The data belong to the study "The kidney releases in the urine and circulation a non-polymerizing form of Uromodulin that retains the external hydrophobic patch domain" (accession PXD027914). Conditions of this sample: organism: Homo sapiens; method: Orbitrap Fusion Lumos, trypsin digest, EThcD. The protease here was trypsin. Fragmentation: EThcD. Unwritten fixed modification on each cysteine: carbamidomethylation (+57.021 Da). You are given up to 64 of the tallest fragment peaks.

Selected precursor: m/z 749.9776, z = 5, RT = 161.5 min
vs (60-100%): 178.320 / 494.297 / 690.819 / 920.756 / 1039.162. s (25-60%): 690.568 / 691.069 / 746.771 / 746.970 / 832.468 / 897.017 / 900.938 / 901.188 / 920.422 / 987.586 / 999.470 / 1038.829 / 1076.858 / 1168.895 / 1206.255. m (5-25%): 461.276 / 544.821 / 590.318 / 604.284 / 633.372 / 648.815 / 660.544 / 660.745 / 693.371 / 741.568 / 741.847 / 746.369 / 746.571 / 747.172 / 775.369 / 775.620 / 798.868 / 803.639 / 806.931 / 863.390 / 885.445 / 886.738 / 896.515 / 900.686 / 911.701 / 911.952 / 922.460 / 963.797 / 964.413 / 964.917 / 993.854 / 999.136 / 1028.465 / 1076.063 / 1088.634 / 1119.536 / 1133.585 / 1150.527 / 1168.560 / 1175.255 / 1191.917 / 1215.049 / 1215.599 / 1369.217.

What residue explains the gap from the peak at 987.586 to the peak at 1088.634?
Here the gap is 101.048, a match for threonine (T) with its residue mass of 101.048.

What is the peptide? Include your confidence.
SHFQSLQQHWDANEMDKISEFVTPQLLEFLK [0.90]

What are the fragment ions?
y8++ 494.297, y9++ 544.821, c5 604.284, z5 633.372, c10++ 648.815, c12++ 741.847, prec-H2O^5 746.369, prec-NH3^5 746.571, prec-NH3^5 M+1 746.771, prec-NH3^5 M+2 746.970, prec-NH3^5 M+3 747.172, c13++ 798.868, y14++ 832.468, c14++ 863.390, b22+++ 886.738, y15++ 896.515, y15++ M+1 897.017, b23+++ 920.422, b23+++ M+1 920.756, y8 987.586, c26+++ 1038.829, c26+++ M+1 1039.162, z18++ 1076.063, y9 1088.634, c28+++ 1119.536, c19++ 1150.527, c29+++ 1168.560, c29+++ M+1 1168.895, c30+++ 1206.255, c20++ 1215.049